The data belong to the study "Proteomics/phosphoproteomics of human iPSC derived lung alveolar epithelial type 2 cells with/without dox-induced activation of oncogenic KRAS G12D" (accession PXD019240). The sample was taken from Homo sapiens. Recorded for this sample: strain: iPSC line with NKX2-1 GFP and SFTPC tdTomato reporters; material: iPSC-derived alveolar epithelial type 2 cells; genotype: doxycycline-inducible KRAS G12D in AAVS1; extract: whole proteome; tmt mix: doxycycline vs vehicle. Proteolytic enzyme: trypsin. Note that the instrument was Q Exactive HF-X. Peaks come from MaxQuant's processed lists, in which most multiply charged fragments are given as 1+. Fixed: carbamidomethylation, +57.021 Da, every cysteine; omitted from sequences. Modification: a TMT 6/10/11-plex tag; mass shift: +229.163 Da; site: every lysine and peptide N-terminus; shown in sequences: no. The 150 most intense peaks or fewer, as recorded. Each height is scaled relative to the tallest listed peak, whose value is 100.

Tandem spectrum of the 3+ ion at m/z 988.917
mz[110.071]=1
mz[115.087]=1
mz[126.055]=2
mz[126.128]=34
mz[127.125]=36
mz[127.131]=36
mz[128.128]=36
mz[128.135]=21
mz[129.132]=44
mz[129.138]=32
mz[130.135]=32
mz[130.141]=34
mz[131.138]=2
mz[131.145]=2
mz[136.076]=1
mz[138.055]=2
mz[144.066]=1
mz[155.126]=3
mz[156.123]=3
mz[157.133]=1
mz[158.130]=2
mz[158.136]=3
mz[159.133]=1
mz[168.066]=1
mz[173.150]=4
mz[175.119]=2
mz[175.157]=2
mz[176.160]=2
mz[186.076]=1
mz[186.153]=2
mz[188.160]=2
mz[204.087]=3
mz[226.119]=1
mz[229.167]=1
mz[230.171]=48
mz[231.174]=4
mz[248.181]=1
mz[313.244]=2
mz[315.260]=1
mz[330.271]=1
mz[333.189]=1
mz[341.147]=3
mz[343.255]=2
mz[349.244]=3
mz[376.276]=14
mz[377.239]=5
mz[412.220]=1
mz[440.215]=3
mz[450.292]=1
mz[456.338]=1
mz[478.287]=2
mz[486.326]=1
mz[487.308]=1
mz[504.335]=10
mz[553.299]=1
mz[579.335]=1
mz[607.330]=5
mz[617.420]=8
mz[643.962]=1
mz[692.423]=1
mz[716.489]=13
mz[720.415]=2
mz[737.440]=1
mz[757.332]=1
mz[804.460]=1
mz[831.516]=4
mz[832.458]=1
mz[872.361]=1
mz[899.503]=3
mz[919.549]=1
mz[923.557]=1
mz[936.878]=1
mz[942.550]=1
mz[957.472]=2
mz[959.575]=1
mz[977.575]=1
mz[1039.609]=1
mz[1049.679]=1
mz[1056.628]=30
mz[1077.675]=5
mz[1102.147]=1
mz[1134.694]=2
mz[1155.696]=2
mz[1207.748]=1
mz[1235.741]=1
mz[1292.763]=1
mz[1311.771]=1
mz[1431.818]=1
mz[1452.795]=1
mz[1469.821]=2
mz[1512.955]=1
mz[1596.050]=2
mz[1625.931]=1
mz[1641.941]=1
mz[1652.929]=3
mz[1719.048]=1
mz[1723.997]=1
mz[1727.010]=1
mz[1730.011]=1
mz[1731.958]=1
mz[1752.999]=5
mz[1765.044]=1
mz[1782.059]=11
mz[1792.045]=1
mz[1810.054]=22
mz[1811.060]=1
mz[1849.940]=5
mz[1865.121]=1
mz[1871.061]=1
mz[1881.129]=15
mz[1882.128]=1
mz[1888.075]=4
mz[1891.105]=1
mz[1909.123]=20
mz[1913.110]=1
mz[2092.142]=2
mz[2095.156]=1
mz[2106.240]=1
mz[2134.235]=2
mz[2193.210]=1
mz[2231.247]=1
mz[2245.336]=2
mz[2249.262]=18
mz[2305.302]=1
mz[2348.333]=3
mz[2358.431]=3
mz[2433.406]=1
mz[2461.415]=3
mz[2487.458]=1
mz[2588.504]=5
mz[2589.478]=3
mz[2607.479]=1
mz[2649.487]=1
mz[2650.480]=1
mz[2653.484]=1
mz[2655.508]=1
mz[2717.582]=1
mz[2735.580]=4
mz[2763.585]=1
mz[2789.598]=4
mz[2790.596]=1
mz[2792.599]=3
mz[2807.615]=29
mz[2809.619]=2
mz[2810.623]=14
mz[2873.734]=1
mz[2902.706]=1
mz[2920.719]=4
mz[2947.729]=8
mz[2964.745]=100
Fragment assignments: 2964.75: parent+, 230.17: intact tag, 129.13: tag reporter, 127.13: tag reporter, 127.13: tag reporter, 128.13: tag reporter, 130.14: tag reporter, 126.13: tag reporter, 130.14: tag reporter, 129.14: tag reporter, 1056.63: y7+, 1810.05: b10+, 128.14: tag reporter, 1909.12: b11+, 2249.26: b14+, 1881.13: a11+, 376.28: y1+, 716.49: y4+, 1782.06: a10+, 504.34: y2+, 617.42: y3+, 607.33: b3+, 377.24: b1+, 1077.68: b5+, 2588.50: y17+, 1888.08: y13+, 831.52: y5+, 231.17: intact tag M+1, 2348.33: b15+, 341.15: int PQD, 2358.43: y15+, 349.24: a1+, 440.22: int VPQD, 2461.42: b16+, 1155.70: y8+, 720.42: b4+, 478.29: b2+, 2245.34: y14+, 2134.24: b13+, 131.14: tag reporter, 131.15: tag reporter, 1134.69: b6+, 1235.74: b7+, 579.34: a3+, 959.58: y6+, 1730.01: y11+, 1452.80: b9+, 2487.46: y16+, 487.31: y2-NH3+, 1049.68: a5+, 1039.61: y7-NH3+, 2231.25: b14-H2O+, 1512.96: y9+, 2433.41: a16+, 450.29: a2+, 942.55: y6-NH3+, 553.30: int PQDVL, 1207.75: a7+, 692.42: a4+, 1811.06: b10+ M+1, 1792.05: b10-H2O+, 1292.76: b8+, 2106.24: a13+, 1882.13: a11+ M+1, 1871.06: y13-NH3+, 486.33: y2-H2O+, 1891.11: b11-H2O+
Match: FTELKGTGCKVPQDVLQK
Estimated probability: 0.99
Modifications: only the fixed ones | Chemical formula: C122[13C]16H230N28[15N]4O36S | Share of listed intensity explained: 80% | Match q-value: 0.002 | Source protein: Selenide, water dikinase 1 (SEPHS1, P49903) | Residues whose order the peaks leave open: none